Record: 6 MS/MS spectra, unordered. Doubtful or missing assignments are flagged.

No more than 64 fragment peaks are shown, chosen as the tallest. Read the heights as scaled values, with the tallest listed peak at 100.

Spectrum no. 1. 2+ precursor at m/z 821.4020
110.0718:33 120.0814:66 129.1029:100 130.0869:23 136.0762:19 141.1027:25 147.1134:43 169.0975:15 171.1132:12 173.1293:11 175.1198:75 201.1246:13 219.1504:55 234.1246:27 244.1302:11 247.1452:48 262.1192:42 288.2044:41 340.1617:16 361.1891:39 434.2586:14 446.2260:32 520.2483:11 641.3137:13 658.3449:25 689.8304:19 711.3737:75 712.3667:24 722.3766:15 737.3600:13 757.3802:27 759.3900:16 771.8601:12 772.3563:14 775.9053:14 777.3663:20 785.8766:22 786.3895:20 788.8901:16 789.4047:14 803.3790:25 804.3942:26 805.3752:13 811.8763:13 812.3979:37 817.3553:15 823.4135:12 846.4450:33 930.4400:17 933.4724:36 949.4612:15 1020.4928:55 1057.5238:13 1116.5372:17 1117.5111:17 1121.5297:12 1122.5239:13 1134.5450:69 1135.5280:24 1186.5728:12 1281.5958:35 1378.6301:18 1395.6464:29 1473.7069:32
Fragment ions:
110.0718 → Imm-H
120.0814 → Imm-F
129.1029 → y1-H2O
130.0869 → y1-NH3
147.1134 → y1
173.1293 → internal SL-CO
201.1246 → internal SL
219.1504 → a2
234.1246 → internal FN-CO
247.1452 → b2
262.1192 → internal FN
361.1891 → b3
434.2586 → y4
641.3137 → y12^2
658.3449 → y6
759.3900 → y7
771.8601 → y14^2
772.3563 → y14^2 M+1
812.3979 → prec-H2O^2
846.4450 → y8
933.4724 → y9
1020.4928 → y10
1116.5372 → y11-H2O
1117.5111 → y11-NH3
1134.5450 → y11
1281.5958 → y12
1378.6301 → y13-NH3
1395.6464 → y13
Proposed peptide: VFNFNSSSTSHSSLK
Confidence: 99%

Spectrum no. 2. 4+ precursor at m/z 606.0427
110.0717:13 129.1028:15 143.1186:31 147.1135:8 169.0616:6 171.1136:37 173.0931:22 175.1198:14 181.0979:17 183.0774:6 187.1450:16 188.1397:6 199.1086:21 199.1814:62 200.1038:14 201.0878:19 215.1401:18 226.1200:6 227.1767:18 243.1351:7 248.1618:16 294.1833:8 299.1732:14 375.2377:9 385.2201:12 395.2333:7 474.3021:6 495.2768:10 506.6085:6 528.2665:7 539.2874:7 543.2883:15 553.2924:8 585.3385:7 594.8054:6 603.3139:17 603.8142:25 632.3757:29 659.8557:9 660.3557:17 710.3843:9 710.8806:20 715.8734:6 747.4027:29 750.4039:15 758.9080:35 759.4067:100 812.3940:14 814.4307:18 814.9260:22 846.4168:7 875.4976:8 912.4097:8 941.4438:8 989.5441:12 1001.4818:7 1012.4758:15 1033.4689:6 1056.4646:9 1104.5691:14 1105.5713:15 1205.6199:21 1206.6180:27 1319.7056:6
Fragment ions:
110.0717 → Imm-H
129.1028 → y1-H2O
147.1135 → y1
199.1814 → a2
227.1767 → b2
248.1618 → y2
385.2201 → y3
395.2333 → b4-H2O
585.3385 → y5
846.4168 → y7
1033.4689 → y18^2
Proposed peptide: LLEGEESRLESGM[Oxidation]QNM[Oxidation]SIHTK
Confidence: 90%

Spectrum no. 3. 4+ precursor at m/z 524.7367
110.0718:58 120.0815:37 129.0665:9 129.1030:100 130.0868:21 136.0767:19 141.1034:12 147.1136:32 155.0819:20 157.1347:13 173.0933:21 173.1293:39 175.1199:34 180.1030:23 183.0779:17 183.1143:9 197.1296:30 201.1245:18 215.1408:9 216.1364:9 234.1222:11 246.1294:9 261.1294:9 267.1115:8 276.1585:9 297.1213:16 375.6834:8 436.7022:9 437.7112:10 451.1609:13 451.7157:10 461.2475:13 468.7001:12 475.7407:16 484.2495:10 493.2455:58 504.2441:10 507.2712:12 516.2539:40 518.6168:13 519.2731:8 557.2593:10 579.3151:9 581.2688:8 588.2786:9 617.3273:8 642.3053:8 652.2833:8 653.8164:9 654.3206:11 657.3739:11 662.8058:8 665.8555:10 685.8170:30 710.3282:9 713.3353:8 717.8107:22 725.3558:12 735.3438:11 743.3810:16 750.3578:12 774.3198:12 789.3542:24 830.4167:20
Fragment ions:
110.0718 → Imm-H
120.0815 → Imm-F
173.0933 → a2
175.1199 → y1
183.0779 → b2-H2O
297.1213 → b3-H2O
557.2593 → y9^2
657.3739 → y5
717.8107 → y12^2
Proposed peptide: EANFTVSSM[Oxidation]HGDM[Oxidation]PQKER
Confidence: 60%

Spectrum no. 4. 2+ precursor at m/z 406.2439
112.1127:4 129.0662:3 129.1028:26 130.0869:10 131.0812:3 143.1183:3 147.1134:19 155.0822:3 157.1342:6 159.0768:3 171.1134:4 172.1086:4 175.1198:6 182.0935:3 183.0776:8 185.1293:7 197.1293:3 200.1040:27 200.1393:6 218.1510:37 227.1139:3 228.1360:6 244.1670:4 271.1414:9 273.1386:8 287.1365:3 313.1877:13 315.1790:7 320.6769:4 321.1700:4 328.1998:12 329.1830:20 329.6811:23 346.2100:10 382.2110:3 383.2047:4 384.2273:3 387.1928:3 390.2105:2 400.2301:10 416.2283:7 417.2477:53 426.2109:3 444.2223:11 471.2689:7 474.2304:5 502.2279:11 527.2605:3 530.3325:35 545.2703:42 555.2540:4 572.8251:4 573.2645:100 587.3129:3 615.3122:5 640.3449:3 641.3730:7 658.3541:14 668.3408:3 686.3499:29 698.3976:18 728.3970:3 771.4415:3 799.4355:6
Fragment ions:
143.1183 → a2
171.1134 → b2
175.1198 → y1
200.1393 → a3
228.1360 → b3
383.2047 → y3-NH3
400.2301 → y3
471.2689 → y4
641.3730 → y6
698.3976 → y7
Proposed peptide: LGGLAPQR
Confidence: 90%

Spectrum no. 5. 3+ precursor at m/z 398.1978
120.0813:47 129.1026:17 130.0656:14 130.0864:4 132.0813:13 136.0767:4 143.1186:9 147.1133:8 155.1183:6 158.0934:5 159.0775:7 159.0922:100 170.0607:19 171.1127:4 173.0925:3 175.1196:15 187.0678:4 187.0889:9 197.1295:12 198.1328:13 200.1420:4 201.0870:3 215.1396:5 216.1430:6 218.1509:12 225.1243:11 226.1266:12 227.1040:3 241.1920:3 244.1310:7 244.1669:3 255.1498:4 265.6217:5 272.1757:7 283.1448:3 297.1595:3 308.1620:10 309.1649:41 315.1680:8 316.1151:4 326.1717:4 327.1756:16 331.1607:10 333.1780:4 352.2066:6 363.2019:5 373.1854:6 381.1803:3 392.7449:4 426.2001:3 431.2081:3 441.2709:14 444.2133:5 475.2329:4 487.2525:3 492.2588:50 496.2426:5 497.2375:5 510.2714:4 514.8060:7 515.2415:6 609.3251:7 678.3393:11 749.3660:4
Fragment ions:
158.0934 → y1-NH3
175.1196 → y1
200.1420 → b2
331.1607 → y6^2
381.1803 → b8^2
475.2329 → b4
Proposed peptide: KAM[Oxidation]QGAGTQER
Confidence: 90%

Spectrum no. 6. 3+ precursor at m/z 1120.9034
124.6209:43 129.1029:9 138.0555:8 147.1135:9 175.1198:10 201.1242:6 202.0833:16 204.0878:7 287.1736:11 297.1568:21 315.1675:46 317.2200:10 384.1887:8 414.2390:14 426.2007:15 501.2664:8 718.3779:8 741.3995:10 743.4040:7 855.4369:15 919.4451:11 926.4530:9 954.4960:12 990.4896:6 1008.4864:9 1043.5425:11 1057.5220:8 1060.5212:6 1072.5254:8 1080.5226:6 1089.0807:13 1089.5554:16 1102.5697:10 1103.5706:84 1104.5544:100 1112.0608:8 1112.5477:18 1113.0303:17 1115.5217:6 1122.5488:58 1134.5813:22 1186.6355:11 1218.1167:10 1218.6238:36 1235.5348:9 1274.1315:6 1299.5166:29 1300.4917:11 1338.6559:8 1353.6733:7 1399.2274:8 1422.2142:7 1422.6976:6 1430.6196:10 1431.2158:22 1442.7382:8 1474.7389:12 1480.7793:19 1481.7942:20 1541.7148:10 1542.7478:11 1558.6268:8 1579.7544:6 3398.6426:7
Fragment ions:
129.1029 → y1-H2O
147.1135 → y1
202.0833 → b2
287.1736 → a3
297.1568 → b3-H2O
315.1675 → b3
317.2200 → y3
384.1887 → internal SPAQ
414.2390 → b4
426.2007 → internal PAQE
501.2664 → b5
718.3779 → y7
855.4369 → y8
926.4530 → b9
954.4960 → y9
1218.1167 → y23^2
1274.1315 → y24-NH3^2
1422.2142 → y27-NH3^2
1480.7793 → y14
1481.7942 → y14 M+1
1542.7478 → b30-NH3^2
Proposed peptide: NSLVSPAQEPAPLQTAM[Oxidation]EPQTTVVHNATDGIK
Confidence: 90%

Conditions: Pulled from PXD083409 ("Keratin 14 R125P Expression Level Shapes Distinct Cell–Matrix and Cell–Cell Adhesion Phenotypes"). The sample under study is from Homo sapiens. The study asks how the expression level of the dominant keratin 14 R125P mutation, which causes epidermolysis bullosa simplex, reshapes the adhesome and matrisome. Integrin adhesion complexes were isolated from isogenic human keratinocyte lines expressing defined ratios of wild-type and mutant K14 and quantified by label-free spectral-count proteomics. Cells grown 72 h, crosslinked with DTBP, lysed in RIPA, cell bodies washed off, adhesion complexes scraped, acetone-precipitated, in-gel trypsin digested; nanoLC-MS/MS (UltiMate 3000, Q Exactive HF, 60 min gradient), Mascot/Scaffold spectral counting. Conditions of this sample: material: integrin adhesion complexes from keratinocytes; time: 72 h culture; extract: DTBP-crosslinked integrin adhesion complex isolation, in-gel trypsin digestion. The peptides come from proteins digested with trypsin. Spectrometer: Q Exactive HF.